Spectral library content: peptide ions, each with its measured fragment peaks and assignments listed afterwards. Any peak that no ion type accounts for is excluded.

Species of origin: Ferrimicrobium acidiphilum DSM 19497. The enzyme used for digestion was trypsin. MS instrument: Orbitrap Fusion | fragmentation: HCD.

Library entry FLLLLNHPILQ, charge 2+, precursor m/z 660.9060
(120.080,37) "immonium F"; (130.049,21) "y1-NH3"; (227.178,30) "int LL";
(233.165,100) "a2"; (260.161,31) "y2"; (261.160,92) "b2";
(374.246,41) "b3"; (470.295,35) "y4"; (721.392,37) "y6";
(834.487,46) "y7"; (947.571,63) "y8"; (1060.645,51) "y9"
Probability correct: 0.99